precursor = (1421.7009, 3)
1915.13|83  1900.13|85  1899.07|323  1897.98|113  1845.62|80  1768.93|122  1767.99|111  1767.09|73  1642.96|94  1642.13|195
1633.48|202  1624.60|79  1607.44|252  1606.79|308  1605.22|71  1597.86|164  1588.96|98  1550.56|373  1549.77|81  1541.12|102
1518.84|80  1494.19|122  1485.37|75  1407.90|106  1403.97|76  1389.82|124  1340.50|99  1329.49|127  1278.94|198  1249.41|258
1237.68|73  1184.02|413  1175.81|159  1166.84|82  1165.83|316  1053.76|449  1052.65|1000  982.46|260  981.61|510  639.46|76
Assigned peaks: y(9) at 981.61; y(10) +A at 1052.65; y(11) +I at 1165.83; y(12) +L at 1278.94; y(22)(2+) at 1184.02; y(23)(2+) +M at 1249.41; b(17) at 1767.09; b(18) +M at 1897.98; b(29)(2+) at 1549.77; b(31)(2+) +IA at 1642.13; y(36)-H2O(2+) at 1915.13; b(15)-H2O at 1518.84; b(14)-H2O or y(13)-H2O at 1389.82; y(13) or b(14) at 1407.90; y(9) 13C at 982.46; y(10) 13C at 1053.76; y(11) 13C at 1166.84
Proposed peptide: TTDVTGVVHLPEGTEMVMPGDNVEM[Oxidation]TVELIAPIAIEDGTR[Label:13C(6)15N(4)], probability 40% or TTDVTGVVHLPEGTEMVM[Oxidation]PGDNVEMTVELIAPIAIEDGTR[Label:13C(6)15N(4)], probability 10% or TTDVTGVVHLPEGTEM[Oxidation]VMPGDNVEMTVELIAPIAIEDGTR[Label:13C(6)15N(4)], probability 5% or none of these, probability 45%
These differ only in where the modification sits.

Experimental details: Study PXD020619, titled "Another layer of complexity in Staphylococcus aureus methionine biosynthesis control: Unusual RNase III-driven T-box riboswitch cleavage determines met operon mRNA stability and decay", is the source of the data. This sample is of Staphylococcus aureus subsp. aureus str. Newman origin. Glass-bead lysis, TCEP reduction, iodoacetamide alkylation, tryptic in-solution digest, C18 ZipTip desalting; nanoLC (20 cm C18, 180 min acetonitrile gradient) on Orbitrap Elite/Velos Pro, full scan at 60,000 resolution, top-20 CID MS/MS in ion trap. Digestion: trypsin. The technique used to fragment the peptides was CID. MS2 resolution: low (0.5 m/z tolerance).